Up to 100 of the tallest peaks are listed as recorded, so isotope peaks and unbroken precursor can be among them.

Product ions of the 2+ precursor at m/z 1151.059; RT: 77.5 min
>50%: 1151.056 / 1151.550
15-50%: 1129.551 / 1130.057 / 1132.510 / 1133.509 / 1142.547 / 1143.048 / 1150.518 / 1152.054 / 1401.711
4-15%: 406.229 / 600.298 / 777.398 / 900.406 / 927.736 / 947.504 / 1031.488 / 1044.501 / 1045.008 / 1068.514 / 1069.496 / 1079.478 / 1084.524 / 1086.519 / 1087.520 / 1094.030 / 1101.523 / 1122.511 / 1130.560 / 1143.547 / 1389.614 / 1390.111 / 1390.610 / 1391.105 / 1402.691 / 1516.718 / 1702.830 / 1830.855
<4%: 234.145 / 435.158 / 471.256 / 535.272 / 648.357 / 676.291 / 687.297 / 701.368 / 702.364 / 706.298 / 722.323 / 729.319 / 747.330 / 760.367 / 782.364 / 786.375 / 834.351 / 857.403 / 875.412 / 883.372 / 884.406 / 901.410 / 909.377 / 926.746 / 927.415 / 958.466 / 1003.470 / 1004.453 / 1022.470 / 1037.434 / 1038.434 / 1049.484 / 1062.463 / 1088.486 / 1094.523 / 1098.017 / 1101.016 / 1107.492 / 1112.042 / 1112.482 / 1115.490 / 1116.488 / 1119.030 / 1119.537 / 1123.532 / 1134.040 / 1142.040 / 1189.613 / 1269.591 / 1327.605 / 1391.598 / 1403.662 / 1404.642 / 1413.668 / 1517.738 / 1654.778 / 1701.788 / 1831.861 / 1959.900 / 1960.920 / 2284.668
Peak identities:
y2 +SK: 234.15
y4 +AT: 406.23
y5 +E: 535.27
y6 +L: 648.36
y7 +E: 777.40
y9 +GI: 947.50
y13: 1401.71
y17: 1830.86
y18 +E: 1959.90
y19^2 +K: 1044.50
y20^2 +V: 1094.03
b4: 471.26
b5 +E: 600.30
b8 +GQD: 900.41
b10 +PD: 1112.48
y7-NH3: 760.37
b8-NH3: 883.37
b16-NH3^2: 875.41
b20-NH3^2: 1069.50
p-NH3^2: 1142.55
p^2: 1151.06
b8+i: 901.41
y19^2+i: 1045.01
y20^2+i: 1094.52
p-NH3^2+i: 1143.05
p-NH3^2+2i: 1143.55
p^2+i: 1151.55
p^2+2i: 1152.05
y17+i: 1831.86
y18+i: 1960.92
Proposed peptide: (+43.01)-AVKEEGQDPDEIGIELEATSK (prob. 0.99)
Modified residues: carbamylation on the N-terminus | Formula: C96H157N25O40 | Monoisotopic mass: 2300.1020 Da | Bonds covered: 13 of 20 | Observed mass: 2300.103 Da

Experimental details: Species: Homo sapiens. Experimental condition: strain: U2OS; treatment: hydroxyurea; time: 24 h; extract: His10-SUMO-2 conjugate purification (denaturing). The digest was prepared with trypsin. Fragmented using HCD.